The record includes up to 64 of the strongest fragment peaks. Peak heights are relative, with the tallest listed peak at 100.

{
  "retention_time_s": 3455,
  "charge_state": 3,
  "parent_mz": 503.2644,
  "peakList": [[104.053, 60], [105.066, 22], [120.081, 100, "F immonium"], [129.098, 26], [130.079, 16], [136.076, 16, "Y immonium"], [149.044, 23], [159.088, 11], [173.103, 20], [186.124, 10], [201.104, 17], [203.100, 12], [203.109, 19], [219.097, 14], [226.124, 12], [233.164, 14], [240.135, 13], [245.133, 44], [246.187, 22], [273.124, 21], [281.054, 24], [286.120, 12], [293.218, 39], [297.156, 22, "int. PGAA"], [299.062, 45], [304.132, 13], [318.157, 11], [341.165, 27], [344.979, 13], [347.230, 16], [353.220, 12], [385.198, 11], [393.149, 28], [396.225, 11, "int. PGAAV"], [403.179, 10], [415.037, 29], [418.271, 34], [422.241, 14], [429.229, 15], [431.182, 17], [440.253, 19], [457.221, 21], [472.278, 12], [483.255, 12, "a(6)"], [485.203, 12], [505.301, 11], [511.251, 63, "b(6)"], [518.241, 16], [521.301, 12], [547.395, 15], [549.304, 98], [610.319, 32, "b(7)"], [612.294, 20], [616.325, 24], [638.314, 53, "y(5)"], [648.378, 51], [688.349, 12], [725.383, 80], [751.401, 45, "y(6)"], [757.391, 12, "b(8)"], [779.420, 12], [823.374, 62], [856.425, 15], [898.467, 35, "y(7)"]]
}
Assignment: DPGAAVVFINDYVK (highly likely)
Modifications: none
Molecular formula: C70H106N16O21
Calculated mass: 1506.7718 Da
Error: -0.3 ppm
Backbone bonds with an ion: 4 of 13
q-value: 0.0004
Neutral mass: 1506.771 Da

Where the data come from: The protein sample was treated with trypsin for digestion.